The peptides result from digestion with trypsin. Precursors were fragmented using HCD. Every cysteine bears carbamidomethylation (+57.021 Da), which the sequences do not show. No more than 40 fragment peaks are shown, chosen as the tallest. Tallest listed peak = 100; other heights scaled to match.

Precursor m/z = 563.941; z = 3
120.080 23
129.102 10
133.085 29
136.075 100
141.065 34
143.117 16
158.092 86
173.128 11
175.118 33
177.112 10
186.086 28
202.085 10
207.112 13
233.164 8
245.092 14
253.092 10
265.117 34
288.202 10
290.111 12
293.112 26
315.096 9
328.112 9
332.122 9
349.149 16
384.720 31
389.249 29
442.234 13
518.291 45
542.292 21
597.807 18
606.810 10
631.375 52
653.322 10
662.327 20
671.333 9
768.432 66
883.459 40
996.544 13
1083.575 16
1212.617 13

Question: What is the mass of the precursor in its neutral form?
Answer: 1688.801 Da, the result of (m/z minus 1.00728) times 3.

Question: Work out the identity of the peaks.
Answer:
imm Y: 136.08
a2: 158.09
y6: 768.43
y5: 631.38
y4: 518.29
y7: 883.46
internal YE-28: 265.12
y1: 175.12
y6(2+): 384.72
y3: 389.25
b2: 186.09
internal YE: 293.11
y9(2+): 542.29
y11-18(2+): 662.33
y10-18(2+): 597.81
y9: 1083.58
b3: 349.15
y10: 1212.62
y8: 996.54
y7(2+): 442.23
internal DH: 253.09
y2: 288.20
y10(2+): 606.81
y11(2+): 671.33
b3-17: 332.12

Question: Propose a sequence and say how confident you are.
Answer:
1. NAYEESLDHLETLR: 0.99

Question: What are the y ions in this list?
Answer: y1, y2, y3, y4, y5, y6, y7, y8, y9, y10 and y11.

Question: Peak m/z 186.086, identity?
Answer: What appears at m/z 186.086 is b2, namely the first 2 residues (NA), charge 1+.

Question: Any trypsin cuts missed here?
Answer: None were missed.

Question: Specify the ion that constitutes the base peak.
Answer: Peak at m/z 136.075, assigned imm Y: the immonium ion of tyrosine.